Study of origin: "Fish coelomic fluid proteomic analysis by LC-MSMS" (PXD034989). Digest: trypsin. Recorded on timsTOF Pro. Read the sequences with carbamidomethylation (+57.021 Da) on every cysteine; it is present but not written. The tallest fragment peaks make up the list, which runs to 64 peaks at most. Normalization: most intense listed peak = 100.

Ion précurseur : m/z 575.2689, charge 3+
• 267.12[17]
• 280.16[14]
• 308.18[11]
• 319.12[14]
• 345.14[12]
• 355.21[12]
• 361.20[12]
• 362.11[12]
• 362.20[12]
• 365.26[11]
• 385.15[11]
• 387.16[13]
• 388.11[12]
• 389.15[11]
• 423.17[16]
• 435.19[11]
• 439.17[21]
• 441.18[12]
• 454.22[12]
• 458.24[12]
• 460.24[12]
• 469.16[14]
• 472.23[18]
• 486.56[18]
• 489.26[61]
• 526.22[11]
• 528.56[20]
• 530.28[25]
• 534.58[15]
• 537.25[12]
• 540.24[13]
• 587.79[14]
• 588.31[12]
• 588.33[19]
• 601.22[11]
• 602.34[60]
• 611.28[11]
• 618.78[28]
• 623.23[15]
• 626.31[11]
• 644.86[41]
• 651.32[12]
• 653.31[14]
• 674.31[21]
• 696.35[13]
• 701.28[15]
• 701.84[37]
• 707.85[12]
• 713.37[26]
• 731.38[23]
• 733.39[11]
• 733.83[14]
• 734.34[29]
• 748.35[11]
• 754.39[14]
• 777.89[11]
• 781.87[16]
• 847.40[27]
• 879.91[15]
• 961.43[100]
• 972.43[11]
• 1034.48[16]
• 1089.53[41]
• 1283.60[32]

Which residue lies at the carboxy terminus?
It is arginine (R).

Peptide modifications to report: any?
Yes. On the peptide: oxidation on M6.

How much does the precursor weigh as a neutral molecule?
1722.785 Da, calculated as (m/z − 1.00728) × 3.

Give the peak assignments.
y2+ = 361.20 | y3+ = 489.26 | y4+ = 602.34 | y5+ = 731.38 | y7+ = 961.43 | y8+ = 1089.53 | y9++ = 618.78 | y11++ = 733.83 | y3-NH3+ = 472.23 | y5-H2O+ = 713.37 | y10-H2O++ = 674.31 | y11-CH4SO++ = 701.84 | y12-NH3++ = 781.87

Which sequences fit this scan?
SGLTEM[+15.9949]KDDEIQWR - 0.99

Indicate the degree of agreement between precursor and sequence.
Compared with the calculated m/z (575.2700), the error amounts to -2.0 ppm.

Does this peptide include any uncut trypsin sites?
The number of missed sites is 1: after K7.

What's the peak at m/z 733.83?
It is y11++ at m/z 733.83: the last 11 residues (TEMKDDEIQWR), charge 2+.